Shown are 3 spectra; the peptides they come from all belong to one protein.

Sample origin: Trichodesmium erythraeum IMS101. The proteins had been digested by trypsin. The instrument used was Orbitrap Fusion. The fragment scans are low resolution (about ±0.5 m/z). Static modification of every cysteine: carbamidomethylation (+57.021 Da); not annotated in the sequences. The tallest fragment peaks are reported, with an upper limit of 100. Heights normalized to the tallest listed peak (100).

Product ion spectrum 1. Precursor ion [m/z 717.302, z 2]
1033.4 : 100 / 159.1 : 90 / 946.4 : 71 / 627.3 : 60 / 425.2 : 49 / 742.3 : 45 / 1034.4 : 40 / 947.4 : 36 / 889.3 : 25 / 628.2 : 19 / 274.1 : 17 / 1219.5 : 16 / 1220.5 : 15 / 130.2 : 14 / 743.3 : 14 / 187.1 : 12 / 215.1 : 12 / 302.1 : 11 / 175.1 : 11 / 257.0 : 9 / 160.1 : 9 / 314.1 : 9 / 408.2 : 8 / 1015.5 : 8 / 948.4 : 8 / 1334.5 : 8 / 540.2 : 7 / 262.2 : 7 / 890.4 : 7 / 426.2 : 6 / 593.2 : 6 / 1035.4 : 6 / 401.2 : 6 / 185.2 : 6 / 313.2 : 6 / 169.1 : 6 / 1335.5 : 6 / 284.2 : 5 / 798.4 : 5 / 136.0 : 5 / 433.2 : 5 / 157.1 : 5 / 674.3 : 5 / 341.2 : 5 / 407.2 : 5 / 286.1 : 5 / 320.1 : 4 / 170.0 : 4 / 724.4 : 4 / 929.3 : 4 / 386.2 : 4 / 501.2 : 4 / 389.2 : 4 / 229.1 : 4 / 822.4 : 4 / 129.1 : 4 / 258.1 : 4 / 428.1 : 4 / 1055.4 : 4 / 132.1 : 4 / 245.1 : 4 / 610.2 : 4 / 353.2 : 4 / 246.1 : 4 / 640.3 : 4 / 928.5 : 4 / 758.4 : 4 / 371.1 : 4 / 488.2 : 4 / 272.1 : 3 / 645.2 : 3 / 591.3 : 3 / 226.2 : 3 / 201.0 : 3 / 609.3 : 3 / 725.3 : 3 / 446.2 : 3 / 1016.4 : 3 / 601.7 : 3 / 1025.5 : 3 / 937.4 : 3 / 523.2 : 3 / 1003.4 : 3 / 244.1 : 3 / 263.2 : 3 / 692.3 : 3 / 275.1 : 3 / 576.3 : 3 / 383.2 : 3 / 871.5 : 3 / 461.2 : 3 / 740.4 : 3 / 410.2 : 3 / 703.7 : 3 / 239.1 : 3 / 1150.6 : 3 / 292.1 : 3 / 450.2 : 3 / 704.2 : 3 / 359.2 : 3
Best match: VDWSGFDSDYSR 0.99
Peak identities: 136.0 immonium Y, 157.1 y1-H2O, 159.1 immonium W, 175.1 y1, 187.1 a2, 215.1 b2, 244.1 y2-H2O, 245.1 y2-NH3, 262.2 y2, 383.2 b3-H2O, 401.2 b3, 407.2 y3-H2O, 408.2 y3-NH3, 425.2 y3, 426.2 y3 isotope, 488.2 b4, 523.2 y4-NH3, 540.2 y4, 609.3 y5-H2O, 627.3 y5, 628.2 y5 isotope, 674.3 b6-H2O, 692.3 b6, 724.4 y6-H2O, 742.3 y6, 743.3 y6 isotope, 889.3 y7, 890.4 y7 isotope, 946.4 y8, 947.4 y8 isotope, 1015.5 y9-H2O, 1033.4 y9, 1034.4 y9 isotope, 1219.5 y10, 1220.5 y10 isotope, 1334.5 y11, 1335.5 y11 isotope

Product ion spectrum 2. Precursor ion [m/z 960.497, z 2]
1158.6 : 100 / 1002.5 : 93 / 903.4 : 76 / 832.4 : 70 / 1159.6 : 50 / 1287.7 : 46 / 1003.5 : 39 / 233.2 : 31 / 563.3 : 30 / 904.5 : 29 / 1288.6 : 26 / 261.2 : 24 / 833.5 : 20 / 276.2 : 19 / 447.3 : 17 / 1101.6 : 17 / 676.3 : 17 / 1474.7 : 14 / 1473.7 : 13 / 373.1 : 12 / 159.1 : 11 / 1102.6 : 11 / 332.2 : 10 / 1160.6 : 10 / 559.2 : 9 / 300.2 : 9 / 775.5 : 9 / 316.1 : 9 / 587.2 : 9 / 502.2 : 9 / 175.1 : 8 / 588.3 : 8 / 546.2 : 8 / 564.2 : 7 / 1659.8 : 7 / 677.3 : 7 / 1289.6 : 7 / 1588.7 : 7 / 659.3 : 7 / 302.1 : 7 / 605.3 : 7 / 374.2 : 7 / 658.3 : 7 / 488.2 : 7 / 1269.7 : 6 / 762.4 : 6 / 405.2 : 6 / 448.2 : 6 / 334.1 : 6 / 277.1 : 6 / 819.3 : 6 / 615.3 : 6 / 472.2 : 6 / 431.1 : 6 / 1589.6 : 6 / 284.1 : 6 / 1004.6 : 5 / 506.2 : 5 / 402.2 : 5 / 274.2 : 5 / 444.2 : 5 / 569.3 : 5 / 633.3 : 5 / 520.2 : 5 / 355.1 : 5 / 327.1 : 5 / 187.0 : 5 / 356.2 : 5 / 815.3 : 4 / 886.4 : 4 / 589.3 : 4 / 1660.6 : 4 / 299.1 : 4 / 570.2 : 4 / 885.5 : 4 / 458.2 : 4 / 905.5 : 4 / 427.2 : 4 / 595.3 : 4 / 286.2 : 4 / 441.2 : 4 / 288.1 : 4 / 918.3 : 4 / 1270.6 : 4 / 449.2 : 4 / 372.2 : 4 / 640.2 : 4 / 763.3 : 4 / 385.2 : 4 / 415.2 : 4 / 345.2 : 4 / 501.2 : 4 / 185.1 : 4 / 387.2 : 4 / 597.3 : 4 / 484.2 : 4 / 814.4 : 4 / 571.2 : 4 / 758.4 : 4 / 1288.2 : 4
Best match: FLADWEGVVAGVIGTETR 0.99
Peak identities: 159.1 immonium W, 175.1 y1, 233.2 a2, 261.2 b2, 276.2 y2, 332.2 b3, 387.2 y3-H2O, 405.2 y3, 447.3 b4, 448.2 b4 isotope, 488.2 y4-H2O, 502.2 y10 2+, 506.2 y4, 546.2 y5-NH3, 563.3 y5, 564.2 y5 isotope, 605.3 a5, 615.3 b5-H2O, 633.3 b5, 658.3 y6-H2O, 659.3 y6-NH3, 676.3 y6, 677.3 y6 isotope, 758.4 y7-NH3, 762.4 b6, 763.3 b6 isotope, 775.5 y7, 814.4 y8-H2O, 815.3 y8-NH3, 819.3 b7, 832.4 y8, 833.5 y8 isotope, 885.5 y9-H2O, 886.4 y9-NH3, 903.4 y9, 904.5 y9 isotope, 918.3 b8, 1002.5 y10, 1003.5 y10 isotope, 1101.6 y11, 1102.6 y11 isotope, 1158.6 y12, 1159.6 y12 isotope, 1269.7 y13-H2O, 1287.7 y13, 1473.7 y14, 1474.7 y14 isotope, 1588.7 y15, 1589.6 y15 isotope, 1659.8 y16, 1660.6 y16 isotope

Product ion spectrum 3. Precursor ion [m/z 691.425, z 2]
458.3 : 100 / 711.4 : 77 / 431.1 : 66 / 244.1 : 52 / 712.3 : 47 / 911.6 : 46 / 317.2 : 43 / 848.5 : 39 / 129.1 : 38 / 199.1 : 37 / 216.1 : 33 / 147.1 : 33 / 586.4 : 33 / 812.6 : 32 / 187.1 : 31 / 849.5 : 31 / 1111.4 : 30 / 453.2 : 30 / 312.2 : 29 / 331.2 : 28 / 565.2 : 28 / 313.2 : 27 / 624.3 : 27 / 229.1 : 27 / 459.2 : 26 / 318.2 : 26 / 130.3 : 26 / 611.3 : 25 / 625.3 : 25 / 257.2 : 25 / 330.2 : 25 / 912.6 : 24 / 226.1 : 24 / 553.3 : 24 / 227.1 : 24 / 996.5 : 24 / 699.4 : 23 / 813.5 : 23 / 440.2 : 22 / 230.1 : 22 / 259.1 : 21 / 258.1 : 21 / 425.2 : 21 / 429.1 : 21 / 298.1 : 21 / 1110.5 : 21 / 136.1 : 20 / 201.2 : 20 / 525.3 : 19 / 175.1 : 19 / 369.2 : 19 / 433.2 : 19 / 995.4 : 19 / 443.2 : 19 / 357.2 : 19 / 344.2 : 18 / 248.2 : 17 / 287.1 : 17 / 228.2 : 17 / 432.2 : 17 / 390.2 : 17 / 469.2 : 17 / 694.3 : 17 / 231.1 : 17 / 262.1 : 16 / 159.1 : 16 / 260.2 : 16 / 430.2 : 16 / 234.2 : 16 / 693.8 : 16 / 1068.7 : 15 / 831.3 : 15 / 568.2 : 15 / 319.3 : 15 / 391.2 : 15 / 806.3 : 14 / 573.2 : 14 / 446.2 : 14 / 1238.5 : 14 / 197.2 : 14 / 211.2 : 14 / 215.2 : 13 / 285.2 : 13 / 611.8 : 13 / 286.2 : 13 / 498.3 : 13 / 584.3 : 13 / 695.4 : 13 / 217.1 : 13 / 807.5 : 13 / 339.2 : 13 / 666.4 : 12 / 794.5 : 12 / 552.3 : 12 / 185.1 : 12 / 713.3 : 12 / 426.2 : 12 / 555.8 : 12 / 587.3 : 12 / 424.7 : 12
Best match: GEGAGVVLLKPLTK 0.99
Peak identities: 129.1 y1-H2O, 147.1 y1, 159.1 a2, 187.1 b2, 216.1 a3, 226.1 b3-H2O, 244.1 b3, 248.2 y2, 287.1 a4, 344.2 a5 or y3-NH3, 440.2 y4-H2O, 443.2 a6, 453.2 b6-H2O, 458.3 y4, 459.2 y4 isotope, 552.3 b7-H2O, 586.4 y5, 587.3 y5 isotope, 699.4 y6, 812.6 y7, 911.6 y8, 912.6 y8 isotope

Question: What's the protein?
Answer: Beta-ketoacyl synthase (Tery_3819, Q10Y11).